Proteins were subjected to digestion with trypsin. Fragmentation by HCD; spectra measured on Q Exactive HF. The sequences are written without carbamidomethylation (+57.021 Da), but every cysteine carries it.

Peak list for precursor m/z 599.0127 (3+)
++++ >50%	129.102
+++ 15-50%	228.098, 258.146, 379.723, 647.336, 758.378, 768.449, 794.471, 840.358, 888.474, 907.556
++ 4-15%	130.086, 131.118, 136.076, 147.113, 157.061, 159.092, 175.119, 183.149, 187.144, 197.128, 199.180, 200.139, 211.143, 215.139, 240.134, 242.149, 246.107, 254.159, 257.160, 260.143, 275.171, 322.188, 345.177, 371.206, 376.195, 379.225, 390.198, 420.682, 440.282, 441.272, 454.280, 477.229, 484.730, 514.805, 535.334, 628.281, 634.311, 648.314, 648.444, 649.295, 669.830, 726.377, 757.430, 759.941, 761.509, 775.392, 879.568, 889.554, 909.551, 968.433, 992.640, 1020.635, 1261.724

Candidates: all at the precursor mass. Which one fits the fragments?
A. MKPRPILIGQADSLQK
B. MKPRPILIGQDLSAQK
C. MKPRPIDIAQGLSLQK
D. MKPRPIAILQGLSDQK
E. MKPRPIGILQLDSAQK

The answer is D, MKPRPIAILQGLSDQK. Matched b and y fragment ions: 4 for A, 4 for B, 4 for C, 13 for D and 4 for E.

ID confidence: 99%
Ion assignments: {"129.102": "y1-H2O", "130.086": "y1-NH3", "147.113": "y1", "257.160": "y2-H2O", "258.146": "y2-NH3", "260.143": "b2", "275.171": "y2", "390.198": "y3", "454.280": "b8^2", "477.229": "y4", "535.334": "internal PRPIA", "647.336": "y6", "759.941": "y14-NH3^2", "768.449": "y14^2", "775.392": "y7", "794.471": "b7", "888.474": "y8", "907.556": "b8", "992.640": "a9", "1020.635": "b9"}
Probably mixed in: SSAVLAWLKPDHDGGSR [z=3] - y1 175.119, b3 246.107, b4 345.177, y4 376.195, y6 628.281, y8 840.358